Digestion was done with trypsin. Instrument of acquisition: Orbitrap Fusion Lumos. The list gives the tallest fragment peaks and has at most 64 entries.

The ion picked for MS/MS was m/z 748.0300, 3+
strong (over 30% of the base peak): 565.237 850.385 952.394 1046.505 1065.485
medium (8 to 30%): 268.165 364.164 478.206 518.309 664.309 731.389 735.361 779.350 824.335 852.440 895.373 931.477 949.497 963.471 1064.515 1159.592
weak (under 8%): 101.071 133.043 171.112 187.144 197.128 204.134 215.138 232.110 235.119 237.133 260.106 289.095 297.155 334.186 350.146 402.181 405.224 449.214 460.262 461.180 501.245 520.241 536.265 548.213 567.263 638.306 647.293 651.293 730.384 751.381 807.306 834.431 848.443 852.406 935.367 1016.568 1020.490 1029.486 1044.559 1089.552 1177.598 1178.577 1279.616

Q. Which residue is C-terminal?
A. Lysine [K].

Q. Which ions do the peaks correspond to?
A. 952.394 y(9)+, 1046.505 b(10)-H2O+, 850.385 b(8)+, 565.237 y(5)+, 1065.485 y(10)+, 664.309 y(6)+, 824.335 y(7)+, 779.350 b(7)+, 1064.515 b(10)+, 963.471 b(9)+, 895.373 y(8)+, 478.206 y(4)+, 364.164 y(3)+, 1159.592 b(11)-H2O+, 651.293 b(6)+, 197.128 internal-LT-H2O, 461.180 y(4)-NH3+, 449.214 b(4)+, 289.095 internal-GAC[Carbamidomethyl], 935.367 y(9)-NH3+, 1178.577 y(11)+, 187.144 internal-LT-CO, 133.043 immonium C(cam), 204.134 y(2)+, 235.119 internal-PH, 350.146 b(3)+, 215.138 internal-LT, 536.265 internal-PHVAM, 548.213 y(5)-NH3+, 1279.616 y(12)+, 405.224 internal-PHVA, 1177.598 b(11)+, 807.306 y(7)-NH3+, 402.181 internal-AMQA, 232.110 internal-MQ-CO, 101.071 immonium Q, 260.106 internal-MQ, 334.186 internal-PHV, 237.133 internal-HV, 171.112 internal-VA

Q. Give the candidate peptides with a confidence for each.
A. DPHVAMQALTLLGAC[Carbamidomethyl]VSNC[Carbamidomethyl]GK (confidence 0.99)

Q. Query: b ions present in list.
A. b3, b4, b6, b7, b8, b9, b10 and b11.

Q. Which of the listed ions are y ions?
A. y2, y3, y4, y5, y6, y7, y8, y9, y10, y11 and y12.

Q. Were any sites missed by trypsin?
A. No, none.